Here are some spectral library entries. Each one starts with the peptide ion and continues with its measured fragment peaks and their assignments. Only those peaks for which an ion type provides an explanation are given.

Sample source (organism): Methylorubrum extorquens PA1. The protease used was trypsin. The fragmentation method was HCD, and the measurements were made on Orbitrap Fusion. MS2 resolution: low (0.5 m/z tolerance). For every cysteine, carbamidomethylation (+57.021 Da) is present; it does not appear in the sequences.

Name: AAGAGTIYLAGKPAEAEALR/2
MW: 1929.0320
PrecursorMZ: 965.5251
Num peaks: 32
411.32 184 b6-H2O
429.22 85 b6
514.39 83 a7
524.25 316 b7-H2O
559.43 116 y5
687.33 185 b8-H2O
688.47 118 y6
695.18 115 y13²⁺
705.46 67 b8
751.57 69 y14²⁺
759.54 78 y7
793.05 101 y15-H2O²⁺
800.52 203 b9-H2O
830.68 253 y16²⁺
856.49 999 y8
857.49 232 y8+i
866.18 123 y17²⁺
871.50 114 b10-H2O
889.67 89 b10
894.75 173 y18²⁺
956.71 410 precursor-H2O²⁺
984.72 177 y9
1041.67 639 y10
1042.66 151 y10+i
1074.79 76 b12
1112.69 633 y11
1113.66 173 y11+i
1225.77 353 y12
1226.63 110 y12+i
1388.84 649 y13
1389.89 199 y13+i
1501.94 121 y14
Match confidence: confident, 99%

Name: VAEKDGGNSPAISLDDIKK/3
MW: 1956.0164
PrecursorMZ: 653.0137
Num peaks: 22
129.12 475 y1-H2O
143.15 134 a2
171.12 265 b2
275.33 136 y2
409.85 131 y7²⁺
420.82 156 b9-H2O²⁺
469.31 277 b10-H2O²⁺
550.58 323 y10²⁺
618.51 203 y5
670.42 183 b14²⁺ or y13-H2O²⁺
731.50 416 y6
765.42 194 y15²⁺
771.45 191 b8
818.51 999 y7
819.57 309 y7+i
858.45 191 b9
929.60 275 y18²⁺
931.63 372 y8
932.64 111 y8+i
1002.72 152 y9
1026.57 537 b11
1099.75 261 y10
Match confidence: confident, 99%